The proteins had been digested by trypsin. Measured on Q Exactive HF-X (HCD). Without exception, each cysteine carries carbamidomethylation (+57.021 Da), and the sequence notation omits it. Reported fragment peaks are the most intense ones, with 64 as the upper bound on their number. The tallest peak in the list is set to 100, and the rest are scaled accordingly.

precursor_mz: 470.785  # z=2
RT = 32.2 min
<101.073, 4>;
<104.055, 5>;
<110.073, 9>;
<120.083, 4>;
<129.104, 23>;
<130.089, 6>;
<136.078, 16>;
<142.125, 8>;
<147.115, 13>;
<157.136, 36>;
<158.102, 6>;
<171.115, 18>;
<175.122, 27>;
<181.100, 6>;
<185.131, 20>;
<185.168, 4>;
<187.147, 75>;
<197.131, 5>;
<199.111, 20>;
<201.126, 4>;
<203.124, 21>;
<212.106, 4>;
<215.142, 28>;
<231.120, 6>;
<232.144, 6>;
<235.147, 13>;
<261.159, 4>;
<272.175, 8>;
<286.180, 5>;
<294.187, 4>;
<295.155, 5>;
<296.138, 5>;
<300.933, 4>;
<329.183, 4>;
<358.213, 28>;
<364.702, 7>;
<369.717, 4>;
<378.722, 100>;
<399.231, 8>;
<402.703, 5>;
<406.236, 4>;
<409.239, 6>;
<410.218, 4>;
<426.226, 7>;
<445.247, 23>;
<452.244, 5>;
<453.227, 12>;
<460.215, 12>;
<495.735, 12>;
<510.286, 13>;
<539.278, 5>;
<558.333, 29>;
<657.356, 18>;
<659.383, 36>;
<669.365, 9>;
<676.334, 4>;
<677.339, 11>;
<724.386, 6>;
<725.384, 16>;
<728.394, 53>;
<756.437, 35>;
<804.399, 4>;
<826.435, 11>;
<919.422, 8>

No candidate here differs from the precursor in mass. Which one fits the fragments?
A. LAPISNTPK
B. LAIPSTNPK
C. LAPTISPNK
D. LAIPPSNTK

C - LAPTISPNK.

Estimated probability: 99%
Explained peaks: 129.104: y1-H2O, 130.089: y1-NH3, 147.115: y1, 157.136: a2, 185.131: b2, 261.159: y2, 358.213: y3, 369.717: y7-H2O²⁺, 378.722: y7²⁺, 399.231: internal PTIS, 445.247: y4, 558.333: y5, 659.383: y6, 756.437: y7
Probable co-eluting peptide: TLAFTHPR (2+), giving 175.122: y1, 215.142: b2, 272.175: y2, 286.180: b3, 409.239: y3, 510.286: y4, 657.356: y5, 728.394: y6